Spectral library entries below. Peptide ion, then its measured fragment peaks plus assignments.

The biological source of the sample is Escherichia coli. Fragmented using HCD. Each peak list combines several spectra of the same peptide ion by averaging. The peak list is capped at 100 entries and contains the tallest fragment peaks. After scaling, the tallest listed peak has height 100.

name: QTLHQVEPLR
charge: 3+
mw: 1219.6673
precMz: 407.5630
MZ: [86.10, 101.07, 102.06, 104.05, 110.07, 112.09, 115.09, 116.07, 120.08, 129.07, 129.10, 130.05, 130.07, 130.09, 136.08, 140.07, 143.08, 143.12, 147.11, 157.10, 157.13, 158.09, 166.06, 167.08, 169.13, 171.11, 173.13, 174.05, 175.12, 183.11, 183.15, 184.11, 185.09, 186.12, 187.14, 194.09, 197.13, 198.12, 200.14, 201.12, 204.13, 211.14, 212.10, 213.09, 215.14, 218.15, 221.10, 223.15, 226.12, 242.15, 246.12, 249.10, 251.15, 260.20, 266.12, 271.18, 285.16, 288.20, 295.65, 299.17, 301.13, 303.20, 307.18, 317.22, 320.17, 324.15, 325.19, 329.18, 337.20, 343.23, 368.23, 385.26, 411.18, 418.23, 434.25, 435.23, 440.21, 460.29, 462.25, 463.23, 480.26, 487.32, 496.29, 501.31, 514.30, 527.32, 549.31, 554.30, 557.34, 572.35, 588.37, 591.29, 601.37, 613.37, 615.38, 690.35, 699.40, 716.43, 724.40, 741.42]
RelativeIntensity: [100, 52, 38, 6, 64, 4, 20, 5, 9, 5, 57, 8, 4, 34, 21, 12, 4, 14, 55, 7, 6, 5, 5, 5, 8, 6, 72, 4, 55, 8, 9, 4, 11, 6, 65, 5, 5, 6, 7, 12, 21, 7, 5, 4, 6, 10, 5, 4, 13, 4, 4, 8, 9, 12, 7, 10, 7, 8, 6, 6, 4, 7, 4, 9, 5, 6, 5, 4, 4, 5, 8, 75, 4, 4, 5, 7, 4, 4, 8, 10, 6, 4, 14, 5, 18, 5, 9, 5, 8, 6, 12, 24, 21, 15, 26, 7, 9, 9, 4, 11]
assignment: ["imm. L/I", "a1", "imm. E", null, "imm. H", "imm. R-NH3", null, null, null, null, null, null, null, null, null, null, null, null, null, null, null, "y1-NH3", null, null, null, null, null, null, "y1", null, null, null, null, null, null, null, null, null, null, null, null, null, "b2-H2O", "b2-NH3", null, null, null, null, null, null, null, null, null, null, null, "y2-NH3", null, "y2", "b5-H2O++", null, null, null, null, null, null, null, "b3-H2O", null, null, null, "y3-NH3", "y3", null, null, null, null, null, null, "b4-H2O", "b4-NH3", "b4", null, "y8++", null, "y4", null, null, null, null, null, null, "b5-NH3", null, "y5", null, "b6-NH3", null, null, "y6-NH3", "y6"]
How sure: 0.99